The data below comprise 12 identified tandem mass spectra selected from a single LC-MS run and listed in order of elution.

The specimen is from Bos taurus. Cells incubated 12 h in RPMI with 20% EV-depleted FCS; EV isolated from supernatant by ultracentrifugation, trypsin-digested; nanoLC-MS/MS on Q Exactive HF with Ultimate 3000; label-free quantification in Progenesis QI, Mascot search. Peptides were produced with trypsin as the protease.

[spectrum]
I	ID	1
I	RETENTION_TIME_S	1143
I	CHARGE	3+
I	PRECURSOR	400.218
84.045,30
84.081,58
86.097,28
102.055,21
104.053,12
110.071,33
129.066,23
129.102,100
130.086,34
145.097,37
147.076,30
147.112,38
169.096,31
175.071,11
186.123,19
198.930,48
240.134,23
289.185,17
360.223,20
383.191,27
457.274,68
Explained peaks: imm. K-NH3 = 84.08, y1-H2O = 129.10, y1-NH3 = 130.09, y3^2 = 145.10, a2 = 147.08, y1 = 147.11, b2 = 175.07, PAA internal = 240.13, y3 = 289.19, y4 = 360.22, PAVD internal = 383.19, y5 = 457.27
First choice: SSGKPAVDPAAAK (confidence 90%)

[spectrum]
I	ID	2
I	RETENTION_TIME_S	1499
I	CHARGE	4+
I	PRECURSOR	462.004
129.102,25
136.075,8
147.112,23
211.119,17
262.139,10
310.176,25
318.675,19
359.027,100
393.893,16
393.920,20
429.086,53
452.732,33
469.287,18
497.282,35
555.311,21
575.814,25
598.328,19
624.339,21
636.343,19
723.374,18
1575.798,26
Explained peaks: y1-H2O = 129.10, y1 = 147.11, b2-NH3 = 211.12, y2 = 262.14, a5 = 469.29, b5 = 497.28, y5 = 555.31, y11^2 = 575.81, b6 = 598.33, y12^2 = 624.34
First choice: ARPTATPPRPSGTPPVDK (confidence 90%)

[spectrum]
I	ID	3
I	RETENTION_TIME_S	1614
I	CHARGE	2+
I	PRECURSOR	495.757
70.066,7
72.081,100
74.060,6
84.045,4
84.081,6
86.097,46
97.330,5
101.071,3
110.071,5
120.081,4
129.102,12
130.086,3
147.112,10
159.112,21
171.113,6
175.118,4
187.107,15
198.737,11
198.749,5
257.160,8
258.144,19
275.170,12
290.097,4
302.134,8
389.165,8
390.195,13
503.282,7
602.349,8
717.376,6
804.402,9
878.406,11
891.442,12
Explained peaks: imm. V = 72.08, imm. Q-NH3 = 84.05, imm. K-NH3 = 84.08, imm. L/I = 86.10, imm. Q = 101.07, y1-H2O = 129.10, y1-NH3 = 130.09, y1 = 147.11, a2 = 159.11, b2 = 187.11, y2-H2O = 257.16, y2-NH3 = 258.14, y2 = 275.17, SSD internal = 290.10, SDV internal = 302.13, b4 = 389.17, y3 = 390.20, y4 = 503.28, y5 = 602.35, y6 = 717.38, y7 = 804.40, y8 = 891.44
First choice: VSSDVIDQK (confidence 99%)

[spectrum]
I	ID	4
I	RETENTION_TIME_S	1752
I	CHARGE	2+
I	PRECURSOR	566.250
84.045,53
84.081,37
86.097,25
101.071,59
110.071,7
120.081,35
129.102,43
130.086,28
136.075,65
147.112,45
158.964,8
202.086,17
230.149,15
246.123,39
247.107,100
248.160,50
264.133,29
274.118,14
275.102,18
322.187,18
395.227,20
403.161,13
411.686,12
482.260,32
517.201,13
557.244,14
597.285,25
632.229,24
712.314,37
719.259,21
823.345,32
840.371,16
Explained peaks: imm. Q-NH3 = 84.05, imm. K-NH3 = 84.08, a1 = 101.07, imm. F = 120.08, y1-H2O = 129.10, y1-NH3 = 130.09, imm. Y = 136.08, y1 = 147.11, y2-H2O = 230.15, y2 = 248.16, a2 = 264.13, b2-H2O = 274.12, b2-NH3 = 275.10, y3 = 395.23, b3-NH3 = 403.16, y7-H2O^2 = 411.69, y4 = 482.26, b4-H2O = 517.20, prec-H2O^2 = 557.24, y5 = 597.29, b5-H2O = 632.23, y6 = 712.31, b6-H2O = 719.26, y7-NH3 = 823.35, y7 = 840.37
First choice: QYQDDSFTK (confidence 99%)

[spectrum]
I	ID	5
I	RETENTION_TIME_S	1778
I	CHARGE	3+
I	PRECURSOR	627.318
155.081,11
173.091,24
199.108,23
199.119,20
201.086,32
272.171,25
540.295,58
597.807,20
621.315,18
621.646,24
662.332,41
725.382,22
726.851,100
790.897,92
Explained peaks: a2 = 173.09, b2 = 201.09, y2 = 272.17, y8^2 = 540.30, y9^2 = 597.81, prec-H2O^3 = 621.32, prec-NH3^3 = 621.65, y10^2 = 662.33, y5-NH3 = 725.38, y12^2 = 790.90
First choice: EAVKEEDSIHWQRPR (confidence 99%)

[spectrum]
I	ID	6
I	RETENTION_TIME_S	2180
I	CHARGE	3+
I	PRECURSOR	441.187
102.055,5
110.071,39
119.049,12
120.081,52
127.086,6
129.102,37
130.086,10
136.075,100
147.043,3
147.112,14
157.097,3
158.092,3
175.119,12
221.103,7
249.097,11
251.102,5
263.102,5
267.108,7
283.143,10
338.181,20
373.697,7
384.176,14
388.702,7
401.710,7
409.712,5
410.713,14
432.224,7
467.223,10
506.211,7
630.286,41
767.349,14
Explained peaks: imm. E = 102.06, imm. H = 110.07, imm. F = 120.08, imm. Y = 136.08, y1-NH3 = 158.09, y1 = 175.12, EH-H2O internal = 249.10, FD internal = 263.10, EH internal = 267.11, a2 = 283.14, y2 = 338.18, y5^2 = 384.18, y3 = 467.22, y7^2 = 506.21, y4 = 630.29, y5 = 767.35
First choice: YFDEHYEYR (confidence 99%)

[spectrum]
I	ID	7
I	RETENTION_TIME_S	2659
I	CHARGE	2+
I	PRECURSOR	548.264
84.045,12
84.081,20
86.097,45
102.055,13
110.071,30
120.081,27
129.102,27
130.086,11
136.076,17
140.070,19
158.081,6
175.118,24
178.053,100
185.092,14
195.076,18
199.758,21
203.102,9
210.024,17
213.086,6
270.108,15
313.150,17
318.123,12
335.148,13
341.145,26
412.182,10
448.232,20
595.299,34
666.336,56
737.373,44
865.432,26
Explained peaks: imm. E-H2O = 84.05, imm. L/I = 86.10, a1 = 102.06, imm. F = 120.08, y1 = 175.12, a2 = 203.10, b2-H2O = 213.09, b3-H2O = 270.11, y2-NH3 = 318.12, y2 = 335.15, b4-H2O = 341.15, b5-H2O = 412.18, y3 = 448.23, y4 = 595.30, y5 = 666.34, y6 = 737.37, y8 = 865.43
First choice: ETGAAAFLC[Carbamidomethyl]R (confidence 99%)

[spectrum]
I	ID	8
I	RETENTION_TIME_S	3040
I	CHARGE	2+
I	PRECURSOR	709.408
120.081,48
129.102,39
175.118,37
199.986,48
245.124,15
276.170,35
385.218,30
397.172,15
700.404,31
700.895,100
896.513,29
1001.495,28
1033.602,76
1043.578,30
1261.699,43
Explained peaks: imm. F = 120.08, y1 = 175.12, y2-NH3 = 245.12, b3 = 385.22, prec-H2O^2 = 700.40, prec-NH3^2 = 700.90, b8 = 896.51, y9 = 1033.60, b9 = 1043.58, y11 = 1261.70
First choice: RVEPTVTIFLSR (confidence 90%)

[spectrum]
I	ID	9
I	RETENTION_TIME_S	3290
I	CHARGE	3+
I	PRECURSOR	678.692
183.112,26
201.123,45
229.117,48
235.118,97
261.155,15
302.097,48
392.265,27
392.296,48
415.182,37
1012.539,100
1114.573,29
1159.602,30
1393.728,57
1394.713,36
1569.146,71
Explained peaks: a2 = 201.12, b2 = 229.12, PH internal = 235.12, y2 = 261.16, DGE internal = 302.10, b4 = 415.18, y9 = 1012.54, y10 = 1159.60, y12 = 1393.73
First choice: LDGEIIPHFPANQEVLNK (confidence 90%)

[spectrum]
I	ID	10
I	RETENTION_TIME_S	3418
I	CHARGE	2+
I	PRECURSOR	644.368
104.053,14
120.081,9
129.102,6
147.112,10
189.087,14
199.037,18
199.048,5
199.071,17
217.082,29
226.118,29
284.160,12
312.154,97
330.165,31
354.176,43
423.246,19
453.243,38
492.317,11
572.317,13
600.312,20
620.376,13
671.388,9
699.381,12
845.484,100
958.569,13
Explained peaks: imm. F = 120.08, y1-H2O = 129.10, y1 = 147.11, a2 = 189.09, b2-H2O = 199.07, b2 = 217.08, PQ internal = 226.12, b3-H2O = 312.15, b3 = 330.17, PQQ internal = 354.18, y7^2 = 423.25, PQQV internal = 453.24, y4 = 492.32, PQQVF internal = 600.31, y5 = 620.38, PQQVFV internal = 699.38, y7 = 845.48, y8 = 958.57
First choice: DTIIPQQVFVK (confidence 99%)

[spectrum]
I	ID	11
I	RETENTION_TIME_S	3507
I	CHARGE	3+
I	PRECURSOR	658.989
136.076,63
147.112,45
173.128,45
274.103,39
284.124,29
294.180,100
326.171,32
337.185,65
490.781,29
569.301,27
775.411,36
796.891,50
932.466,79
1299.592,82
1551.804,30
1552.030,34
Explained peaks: y1 = 147.11, b3 = 284.12, y2 = 294.18, y14^2 = 796.89, y17^2 = 932.47
First choice: [Gln->pyro-Glu]-QATVGDINTERPGMLDFK (confidence 90%)

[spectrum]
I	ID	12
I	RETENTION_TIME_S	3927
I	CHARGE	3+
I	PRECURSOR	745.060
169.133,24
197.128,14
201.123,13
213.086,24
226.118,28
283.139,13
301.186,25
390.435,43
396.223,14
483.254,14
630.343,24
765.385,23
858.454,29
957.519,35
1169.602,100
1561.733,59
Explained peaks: VP-CO internal = 169.13, VP internal = 197.13, IS internal = 201.12, PD internal = 213.09, PQ internal = 226.12, b3 = 283.14, y3 = 301.19, b4 = 396.22, b5 = 483.25, y6 = 630.34, b8 = 765.39, y8 = 858.45, y9 = 957.52, y11 = 1169.60
First choice: GPQISGPQISVPDVDLSLEGPK (confidence 90%)